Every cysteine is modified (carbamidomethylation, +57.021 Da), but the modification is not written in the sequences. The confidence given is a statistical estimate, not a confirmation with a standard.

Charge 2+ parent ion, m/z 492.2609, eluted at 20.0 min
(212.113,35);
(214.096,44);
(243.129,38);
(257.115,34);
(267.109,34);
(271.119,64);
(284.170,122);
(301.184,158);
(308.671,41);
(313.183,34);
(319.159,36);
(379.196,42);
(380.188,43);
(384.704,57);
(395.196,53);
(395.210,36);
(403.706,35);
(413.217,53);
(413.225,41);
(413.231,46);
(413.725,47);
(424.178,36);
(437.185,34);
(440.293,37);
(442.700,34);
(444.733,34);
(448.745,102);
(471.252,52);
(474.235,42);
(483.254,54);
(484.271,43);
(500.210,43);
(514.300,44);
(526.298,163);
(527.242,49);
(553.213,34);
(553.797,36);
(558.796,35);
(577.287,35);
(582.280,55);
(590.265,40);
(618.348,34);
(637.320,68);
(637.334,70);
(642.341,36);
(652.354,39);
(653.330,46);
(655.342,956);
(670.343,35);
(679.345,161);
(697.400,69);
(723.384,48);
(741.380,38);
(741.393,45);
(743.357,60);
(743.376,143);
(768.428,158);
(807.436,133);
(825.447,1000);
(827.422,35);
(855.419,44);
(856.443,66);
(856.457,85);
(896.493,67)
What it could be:
  SAGIEIEHK | 99%
Molecular formula: C42H70N12O15
Monoisotopic mass: 982.5084 Da
Share of listed intensity explained: 54%
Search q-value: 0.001
Observed mass: 982.507 Da
Peak identities: 267.109 -> internal EH; 284.170 -> y2+; 395.210 -> y3-H2O+; 413.217 -> y3+; 413.225 -> y7++; 448.745 -> y8++; 483.254 -> precursor-H2O++; 526.298 -> y4+; 637.334 -> y5-H2O+; 655.342 -> y5+; 768.428 -> y6+; 807.436 -> y7-H2O+; 825.447 -> y7+; 896.493 -> y8+

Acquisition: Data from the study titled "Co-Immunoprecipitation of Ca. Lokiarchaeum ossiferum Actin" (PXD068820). The sample derives from Candidatus Lokiarchaeum ossiferum. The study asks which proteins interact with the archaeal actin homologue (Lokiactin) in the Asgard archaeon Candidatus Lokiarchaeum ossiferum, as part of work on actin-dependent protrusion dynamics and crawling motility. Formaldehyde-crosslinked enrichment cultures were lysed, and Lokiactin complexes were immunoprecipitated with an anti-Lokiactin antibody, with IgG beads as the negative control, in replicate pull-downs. Conditions of this sample: material: formaldehyde-crosslinked cell lysate; treatment: IgG beads (control); extract: immunoprecipitation, on-bead digest. Protein cleavage by trypsin. Acquisition was done on timsTOF HT.